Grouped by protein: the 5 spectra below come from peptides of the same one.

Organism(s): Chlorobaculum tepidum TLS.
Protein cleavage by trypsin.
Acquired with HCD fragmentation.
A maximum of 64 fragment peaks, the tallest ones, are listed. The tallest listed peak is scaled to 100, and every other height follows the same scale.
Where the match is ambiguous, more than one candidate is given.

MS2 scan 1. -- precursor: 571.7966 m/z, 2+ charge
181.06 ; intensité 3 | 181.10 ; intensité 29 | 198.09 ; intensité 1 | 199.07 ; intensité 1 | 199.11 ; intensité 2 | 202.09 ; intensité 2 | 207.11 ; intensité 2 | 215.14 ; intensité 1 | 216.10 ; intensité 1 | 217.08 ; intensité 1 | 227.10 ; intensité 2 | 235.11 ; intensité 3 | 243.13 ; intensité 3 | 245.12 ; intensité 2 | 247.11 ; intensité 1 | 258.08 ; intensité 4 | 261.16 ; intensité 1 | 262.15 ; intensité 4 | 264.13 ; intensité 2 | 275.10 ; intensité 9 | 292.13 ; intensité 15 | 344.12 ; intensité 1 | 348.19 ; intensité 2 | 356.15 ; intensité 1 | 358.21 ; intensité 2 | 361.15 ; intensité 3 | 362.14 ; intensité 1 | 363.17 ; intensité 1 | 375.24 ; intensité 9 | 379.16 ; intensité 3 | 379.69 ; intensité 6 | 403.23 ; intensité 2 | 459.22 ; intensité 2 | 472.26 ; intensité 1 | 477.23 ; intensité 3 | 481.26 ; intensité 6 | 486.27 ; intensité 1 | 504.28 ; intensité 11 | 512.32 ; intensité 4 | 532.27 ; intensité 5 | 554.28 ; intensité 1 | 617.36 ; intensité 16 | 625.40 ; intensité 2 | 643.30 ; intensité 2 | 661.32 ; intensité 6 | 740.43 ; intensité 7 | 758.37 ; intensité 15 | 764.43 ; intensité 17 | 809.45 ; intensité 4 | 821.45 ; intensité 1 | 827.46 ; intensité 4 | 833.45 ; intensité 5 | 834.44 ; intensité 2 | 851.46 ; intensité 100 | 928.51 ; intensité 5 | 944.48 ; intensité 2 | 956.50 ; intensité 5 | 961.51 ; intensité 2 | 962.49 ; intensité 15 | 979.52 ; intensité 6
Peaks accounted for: 262.15 y2 +SR | 375.24 y3 +L | 504.28 y4 +E | 617.36 y5 +L | 764.43 y6 +F | 851.46 y7 +S | 979.52 y8 +Q | 292.13 b2 +YQ | 379.16 b3 +S | 245.12 y2-NH3 | 358.21 y3-NH3 | 486.27 y4-H2O | 833.45 y7-H2O | 834.44 y7-NH3 | 961.51 y8-H2O | 962.49 y8-NH3 | 481.26 y8-H2O++ | 275.10 b2-NH3 | 361.15 b3-H2O | 362.14 b3-NH3 | 264.13 a2 | 198.09 internal QS-H2O | 207.11 internal SF-CO | 215.14 internal LE-CO | 216.10 internal QS | 235.11 internal SF | 243.13 internal LE | 261.16 internal FL | 348.19 internal SFL | 363.17 internal QSF | 477.23 internal SFLE
Putative peptide: YQSFLELSR, probability 0.99

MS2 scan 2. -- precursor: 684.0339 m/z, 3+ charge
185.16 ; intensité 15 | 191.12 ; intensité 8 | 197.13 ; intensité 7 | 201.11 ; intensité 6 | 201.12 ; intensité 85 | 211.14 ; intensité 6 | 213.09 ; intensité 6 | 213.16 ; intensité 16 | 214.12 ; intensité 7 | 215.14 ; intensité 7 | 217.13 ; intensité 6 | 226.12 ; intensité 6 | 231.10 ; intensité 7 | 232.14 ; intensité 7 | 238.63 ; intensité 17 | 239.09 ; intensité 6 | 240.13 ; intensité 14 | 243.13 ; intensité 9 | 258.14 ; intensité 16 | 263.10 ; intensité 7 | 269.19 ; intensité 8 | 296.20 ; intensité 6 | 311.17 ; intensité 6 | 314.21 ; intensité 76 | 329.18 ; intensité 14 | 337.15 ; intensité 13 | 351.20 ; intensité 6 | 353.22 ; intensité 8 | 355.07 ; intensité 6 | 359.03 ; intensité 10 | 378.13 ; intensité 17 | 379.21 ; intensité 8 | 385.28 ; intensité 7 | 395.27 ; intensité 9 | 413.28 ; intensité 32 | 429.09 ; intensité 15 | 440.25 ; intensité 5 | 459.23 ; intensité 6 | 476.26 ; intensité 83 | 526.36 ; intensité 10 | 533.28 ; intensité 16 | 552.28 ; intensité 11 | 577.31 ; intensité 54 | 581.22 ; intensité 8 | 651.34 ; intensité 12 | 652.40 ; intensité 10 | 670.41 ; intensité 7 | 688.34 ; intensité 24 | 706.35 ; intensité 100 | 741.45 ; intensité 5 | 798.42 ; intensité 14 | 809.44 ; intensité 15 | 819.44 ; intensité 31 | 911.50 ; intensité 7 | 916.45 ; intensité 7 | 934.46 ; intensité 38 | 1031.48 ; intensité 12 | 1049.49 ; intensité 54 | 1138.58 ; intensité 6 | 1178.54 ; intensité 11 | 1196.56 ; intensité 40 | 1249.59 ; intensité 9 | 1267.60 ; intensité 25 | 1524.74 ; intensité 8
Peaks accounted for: 232.14 y2 +GR | 379.21 y3 +F | 476.26 y4 +P | 238.63 y4++ | 577.31 y5 +T | 706.35 y6 +E | 819.44 y7 +I | 934.46 y8 +D | 1049.49 y9 +D | 1196.56 y10 +F | 1267.60 y11 +A | 1524.74 y14 +GSL | 201.12 b2 +SL | 314.21 b3 +L | 413.28 b4 +V | 526.36 b5 +I | 670.41 b7 +GS | 459.23 y4-NH3 | 688.34 y6-H2O | 916.45 y8-H2O | 1031.48 y9-H2O | 1178.54 y10-H2O | 1249.59 y11-H2O | 296.20 b3-H2O | 395.27 b4-H2O | 652.40 b7-H2O | 385.28 a4 | 185.16 internal LV-CO | 213.09 internal ET-H2O | 213.16 internal LV | 215.14 internal IE-CO | 231.10 internal ET | 240.13 internal IGS-H2O | 243.13 internal IE | 258.14 internal IGS | 263.10 internal FD | 329.18 internal GSLA | 378.13 internal FDD
Putative peptide: SLLVIGSLAFDDIETPFGR, probability 0.99
Looks chimeric with: IPLEIQDVTELFVNSGFK, charge 3, m/z 683.70; its peaks: 211.14 b2 | 351.20 y3 | 552.28 y5 | 651.34 y6 | 798.42 y7 | 809.44 b7 | 911.50 y8

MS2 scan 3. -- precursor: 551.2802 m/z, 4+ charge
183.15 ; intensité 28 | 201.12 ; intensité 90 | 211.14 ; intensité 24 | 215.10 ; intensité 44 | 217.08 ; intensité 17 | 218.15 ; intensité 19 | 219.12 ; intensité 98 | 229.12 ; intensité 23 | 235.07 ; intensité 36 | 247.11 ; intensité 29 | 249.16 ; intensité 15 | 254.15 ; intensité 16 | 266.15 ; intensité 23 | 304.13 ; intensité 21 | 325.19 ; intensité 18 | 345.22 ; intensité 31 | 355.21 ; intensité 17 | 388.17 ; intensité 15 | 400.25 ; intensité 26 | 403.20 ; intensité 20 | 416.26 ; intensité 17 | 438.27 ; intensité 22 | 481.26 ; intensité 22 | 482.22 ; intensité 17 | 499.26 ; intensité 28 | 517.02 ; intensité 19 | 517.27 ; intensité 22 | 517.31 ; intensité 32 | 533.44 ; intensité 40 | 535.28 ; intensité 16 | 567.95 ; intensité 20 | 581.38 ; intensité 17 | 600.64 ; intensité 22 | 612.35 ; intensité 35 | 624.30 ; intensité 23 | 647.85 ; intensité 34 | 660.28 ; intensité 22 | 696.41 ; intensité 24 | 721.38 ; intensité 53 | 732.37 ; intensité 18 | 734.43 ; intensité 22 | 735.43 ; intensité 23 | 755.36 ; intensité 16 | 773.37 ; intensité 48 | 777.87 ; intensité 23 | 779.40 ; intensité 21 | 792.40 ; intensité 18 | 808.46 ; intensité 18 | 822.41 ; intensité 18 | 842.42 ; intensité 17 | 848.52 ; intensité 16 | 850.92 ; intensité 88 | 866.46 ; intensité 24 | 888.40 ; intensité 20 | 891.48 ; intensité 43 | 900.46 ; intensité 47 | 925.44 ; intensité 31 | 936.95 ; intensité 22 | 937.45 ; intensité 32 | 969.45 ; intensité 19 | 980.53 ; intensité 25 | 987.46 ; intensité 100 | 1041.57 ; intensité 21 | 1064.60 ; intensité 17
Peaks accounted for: 218.15 y2 +AK | 355.21 y3 +H | 581.38 y5 +LL | 696.41 y6 +D | 980.53 y8 +HF | 647.85 y11++ +GKE | 721.38 y12++ +F | 481.26 y12+++ | 822.41 y14++ +SD | 850.92 y15++ +G | 900.46 y16++ +V | 600.64 y16+++ | 247.11 b2 +M(ox)V | 304.13 b3 +G | 403.20 b4 +V | 201.12 y2-NH3 | 842.42 y15-NH3++ | 438.27 b5-CH4SO | 219.12 a2 | 535.28 parent-CH4SO++++
Putative peptide: M(ox)VGVVGSDFGKEHFDLLHAK, probability 0.99

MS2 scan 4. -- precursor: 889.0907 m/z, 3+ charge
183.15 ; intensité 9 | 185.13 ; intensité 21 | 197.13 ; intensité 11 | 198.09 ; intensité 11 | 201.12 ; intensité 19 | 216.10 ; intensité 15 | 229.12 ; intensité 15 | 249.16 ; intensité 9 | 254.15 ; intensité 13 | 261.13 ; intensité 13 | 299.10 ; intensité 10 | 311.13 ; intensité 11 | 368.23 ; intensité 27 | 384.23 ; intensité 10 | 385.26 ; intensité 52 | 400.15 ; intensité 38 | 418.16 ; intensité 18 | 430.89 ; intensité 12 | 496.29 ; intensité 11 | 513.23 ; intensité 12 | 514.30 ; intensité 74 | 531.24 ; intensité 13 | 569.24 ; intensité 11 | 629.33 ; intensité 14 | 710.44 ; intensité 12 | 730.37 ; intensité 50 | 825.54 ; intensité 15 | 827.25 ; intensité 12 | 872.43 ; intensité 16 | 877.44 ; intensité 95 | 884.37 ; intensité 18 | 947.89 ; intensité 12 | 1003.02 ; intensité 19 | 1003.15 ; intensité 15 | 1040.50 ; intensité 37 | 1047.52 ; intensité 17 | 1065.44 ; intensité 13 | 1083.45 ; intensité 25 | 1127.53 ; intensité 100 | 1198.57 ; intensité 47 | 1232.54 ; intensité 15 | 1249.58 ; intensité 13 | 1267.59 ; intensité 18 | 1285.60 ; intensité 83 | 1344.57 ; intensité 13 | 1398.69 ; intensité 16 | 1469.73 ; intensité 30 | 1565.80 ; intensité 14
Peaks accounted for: 385.26 y3 +PIR | 514.30 y4 +E | 629.33 y5 +D | 730.37 y6 +T | 877.44 y7 +F | 1040.50 y8 +Y | 1127.53 y9 +S | 1198.57 y10 +A | 1285.60 y11 +S | 1398.69 y12 +L | 1469.73 y13 +A | 418.16 b4 | 531.24 b5 +L | 1083.45 b11 | 1267.59 b13 +IA | 368.23 y3-NH3 | 496.29 y4-H2O | 299.10 b3-H2O | 400.15 b4-H2O | 513.23 b5-H2O | 1065.44 b11-H2O | 185.13 internal IA | 198.09 internal NT-H2O | 201.12 internal LS | 216.10 internal NT
Putative peptide: SDNTLGGSSTYIALSASYFTDEPIR, probability 0.99

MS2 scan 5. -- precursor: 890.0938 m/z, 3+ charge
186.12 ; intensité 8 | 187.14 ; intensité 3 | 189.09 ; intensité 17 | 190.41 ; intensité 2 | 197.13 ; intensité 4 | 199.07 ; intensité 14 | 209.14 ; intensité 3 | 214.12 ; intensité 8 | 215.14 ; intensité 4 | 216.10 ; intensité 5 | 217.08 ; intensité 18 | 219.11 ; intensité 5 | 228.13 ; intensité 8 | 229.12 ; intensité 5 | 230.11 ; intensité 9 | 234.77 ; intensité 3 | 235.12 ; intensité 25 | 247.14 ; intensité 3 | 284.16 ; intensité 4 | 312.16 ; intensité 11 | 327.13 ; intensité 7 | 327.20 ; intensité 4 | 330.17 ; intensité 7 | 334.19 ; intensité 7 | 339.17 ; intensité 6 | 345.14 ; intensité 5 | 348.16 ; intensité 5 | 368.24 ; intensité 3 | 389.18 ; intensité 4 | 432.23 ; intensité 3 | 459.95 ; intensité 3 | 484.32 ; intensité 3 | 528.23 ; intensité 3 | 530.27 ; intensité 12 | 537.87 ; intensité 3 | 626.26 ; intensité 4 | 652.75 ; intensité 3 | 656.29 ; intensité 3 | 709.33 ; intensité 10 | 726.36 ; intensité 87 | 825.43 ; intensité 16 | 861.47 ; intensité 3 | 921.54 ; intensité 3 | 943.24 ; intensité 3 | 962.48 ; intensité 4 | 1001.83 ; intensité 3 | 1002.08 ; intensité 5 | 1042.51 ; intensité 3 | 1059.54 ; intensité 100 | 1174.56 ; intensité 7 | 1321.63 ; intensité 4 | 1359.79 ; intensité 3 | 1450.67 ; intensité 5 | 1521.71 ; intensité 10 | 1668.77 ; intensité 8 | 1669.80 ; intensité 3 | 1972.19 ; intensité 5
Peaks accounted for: 726.36 y5 | 825.43 y6 +V | 962.48 y7 +H | 1059.54 y8 +P | 530.27 y8++ | 1174.56 y9 +D | 1321.63 y10 +F | 1450.67 y11 +E | 1521.71 y12 +A | 1668.77 y13 +F | 217.08 b2 +DT | 330.17 b3 +L | 709.33 y5-NH3 | 1042.51 y8-NH3 | 199.07 b2-H2O | 312.16 b3-H2O | 528.23 b5-H2O | 656.29 b6-H2O | 189.09 a2 | 186.12 internal NV-CO | 187.14 internal TL-CO | 197.13 internal VP | 214.12 internal NV | 215.14 internal TL | 219.11 internal FA | 228.13 internal LN | 229.12 internal LD | 230.11 internal TQ | 235.12 internal PH | 247.14 internal VF | 327.13 internal DTQ-H2O | 327.20 internal LNV | 334.19 internal PHV | 345.14 internal DTQ | 348.16 internal FAE | 389.18 internal PQY | 432.23 internal NVFA
Putative peptide: DTLDTQLNVFAEFDPHVPQYYR, probability 0.99

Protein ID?
Carbohydrate kinase, PfkB family (CT0976, Q8KDR9).

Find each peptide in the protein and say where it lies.
SLLVIGSLAFDDIETPFGR (2-20), SDNTLGGSSTYIALSASYFTDEPIR (21-45), MVGVVGSDFGKEHFDLLHAK (46-65), DTLDTQLNVFAEFDPHVPQYYR (95-116), YQSFLELSR (293-301).

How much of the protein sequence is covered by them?
In residues: 95 of 304, or 31%.